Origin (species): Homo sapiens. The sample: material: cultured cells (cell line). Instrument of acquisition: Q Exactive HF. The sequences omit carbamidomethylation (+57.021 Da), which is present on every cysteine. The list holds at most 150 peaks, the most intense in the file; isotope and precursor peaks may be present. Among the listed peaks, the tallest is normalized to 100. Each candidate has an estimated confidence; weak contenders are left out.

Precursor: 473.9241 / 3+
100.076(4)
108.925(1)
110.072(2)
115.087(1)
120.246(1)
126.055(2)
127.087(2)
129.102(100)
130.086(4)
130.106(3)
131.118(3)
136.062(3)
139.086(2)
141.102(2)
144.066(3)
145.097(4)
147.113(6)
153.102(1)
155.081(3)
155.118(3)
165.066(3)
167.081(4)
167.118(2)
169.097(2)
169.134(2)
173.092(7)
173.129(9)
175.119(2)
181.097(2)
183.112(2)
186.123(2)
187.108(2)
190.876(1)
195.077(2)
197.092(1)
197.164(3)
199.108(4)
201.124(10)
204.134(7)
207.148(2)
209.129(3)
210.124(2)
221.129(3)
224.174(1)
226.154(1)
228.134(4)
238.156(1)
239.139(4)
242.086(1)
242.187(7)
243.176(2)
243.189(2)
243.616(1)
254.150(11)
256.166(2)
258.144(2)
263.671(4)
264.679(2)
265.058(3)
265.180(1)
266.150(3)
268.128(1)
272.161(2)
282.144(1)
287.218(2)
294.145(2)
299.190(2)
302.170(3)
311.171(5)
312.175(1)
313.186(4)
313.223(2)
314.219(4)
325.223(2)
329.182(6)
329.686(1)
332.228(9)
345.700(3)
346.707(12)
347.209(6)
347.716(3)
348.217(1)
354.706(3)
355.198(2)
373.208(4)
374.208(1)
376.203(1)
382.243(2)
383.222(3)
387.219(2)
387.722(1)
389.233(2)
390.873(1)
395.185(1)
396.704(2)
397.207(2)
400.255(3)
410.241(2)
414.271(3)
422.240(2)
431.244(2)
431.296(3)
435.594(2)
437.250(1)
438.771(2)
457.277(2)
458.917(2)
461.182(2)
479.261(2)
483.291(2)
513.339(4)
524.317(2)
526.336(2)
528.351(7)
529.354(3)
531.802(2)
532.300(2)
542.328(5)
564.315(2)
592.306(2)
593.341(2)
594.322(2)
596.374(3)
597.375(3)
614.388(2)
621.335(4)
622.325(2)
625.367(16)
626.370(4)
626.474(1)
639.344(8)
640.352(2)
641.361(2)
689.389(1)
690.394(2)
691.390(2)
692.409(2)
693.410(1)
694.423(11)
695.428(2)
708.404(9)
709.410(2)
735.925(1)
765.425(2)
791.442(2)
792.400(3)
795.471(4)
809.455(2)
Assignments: none
Best candidate: none found
Precursor neutral mass: 1418.750 Da